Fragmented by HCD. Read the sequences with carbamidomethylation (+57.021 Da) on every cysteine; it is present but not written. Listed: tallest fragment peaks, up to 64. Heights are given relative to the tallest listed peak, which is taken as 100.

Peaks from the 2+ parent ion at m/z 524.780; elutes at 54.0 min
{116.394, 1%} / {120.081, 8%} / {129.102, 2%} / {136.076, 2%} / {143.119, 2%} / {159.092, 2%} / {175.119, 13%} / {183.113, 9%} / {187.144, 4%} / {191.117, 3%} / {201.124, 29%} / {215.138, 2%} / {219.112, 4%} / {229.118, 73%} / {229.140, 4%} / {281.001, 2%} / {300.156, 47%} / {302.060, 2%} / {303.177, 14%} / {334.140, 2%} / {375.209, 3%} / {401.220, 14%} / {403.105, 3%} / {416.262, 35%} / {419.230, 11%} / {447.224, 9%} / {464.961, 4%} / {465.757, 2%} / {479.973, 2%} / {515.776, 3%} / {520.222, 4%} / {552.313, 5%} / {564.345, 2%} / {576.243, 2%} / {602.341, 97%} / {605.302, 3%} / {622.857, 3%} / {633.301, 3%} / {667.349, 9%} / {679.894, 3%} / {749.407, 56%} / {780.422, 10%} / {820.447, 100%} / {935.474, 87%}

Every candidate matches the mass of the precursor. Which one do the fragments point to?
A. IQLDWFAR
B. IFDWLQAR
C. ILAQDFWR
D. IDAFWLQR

D fits best. The b and y ions that match come to 2 for A, 2 for B, 2 for C and 12 for D.

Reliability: near certain, 99%
Fragment ions: 820.447 (y6+); 602.341 (y4+); 935.474 (y7+); 229.118 (b2+); 749.407 (y5+); 300.156 (b3+); 416.262 (y3+); 201.124 (a2+); 303.177 (y2+); 175.119 (y1+); 419.230 (a4+); 447.224 (b4+); 120.081 (imm F); 219.112 (internal-AF); 520.222 (internal-DAFW); 633.301 (b5+); 515.776 (precursor-H2O++); 375.209 (y5++); 191.117 (internal-AF-CO); 159.092 (imm W); 334.140 (internal-DAF)